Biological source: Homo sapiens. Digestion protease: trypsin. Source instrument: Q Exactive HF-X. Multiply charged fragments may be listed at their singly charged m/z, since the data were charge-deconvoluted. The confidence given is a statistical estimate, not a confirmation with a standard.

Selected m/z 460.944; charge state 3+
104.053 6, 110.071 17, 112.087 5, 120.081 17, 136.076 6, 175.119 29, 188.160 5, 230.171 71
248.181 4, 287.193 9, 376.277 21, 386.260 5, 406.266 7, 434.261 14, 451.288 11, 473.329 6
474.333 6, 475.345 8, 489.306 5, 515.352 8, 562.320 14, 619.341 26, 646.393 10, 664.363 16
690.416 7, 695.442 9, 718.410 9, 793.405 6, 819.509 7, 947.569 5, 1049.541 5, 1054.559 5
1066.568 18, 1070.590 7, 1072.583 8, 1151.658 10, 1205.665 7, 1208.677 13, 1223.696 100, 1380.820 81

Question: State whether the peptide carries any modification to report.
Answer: Reportable modification: yes; a TMT 6/10/11-plex tag on the N-terminus and a TMT 6/10/11-plex tag on K7.

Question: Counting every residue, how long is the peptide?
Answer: It has 8 residues.

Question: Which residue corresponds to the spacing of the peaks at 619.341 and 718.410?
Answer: The observed gap, 99.069, agrees with the residue mass of valine (V), 99.068.

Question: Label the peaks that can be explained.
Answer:
175.119,y1
819.509,y5
947.569,y6
287.193,b1
434.261,b2
562.320,b3
619.341,b4
718.410,b5
515.352,y2-NH3
646.393,y3-NH3
406.266,a2
690.416,a5
1380.820,precursor
104.053,imm M
112.087,imm R-NH3
120.081,imm F
230.171,cleaved tag

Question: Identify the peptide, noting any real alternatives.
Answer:
  [TMT6plex]-GFQGVMK[TMT6plex]R	very strong

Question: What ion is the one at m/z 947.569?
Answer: The ion at m/z 947.569 is y6, corresponding to the last 6 residues (QGVMKR), charge 1+.

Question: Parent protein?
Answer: Large ribosomal subunit protein uL3m (MRPL3, P09001), residues 214 to 221.

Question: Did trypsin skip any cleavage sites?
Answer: The peptide has 1, after K7.

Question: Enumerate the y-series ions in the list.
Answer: y1, y5 and y6.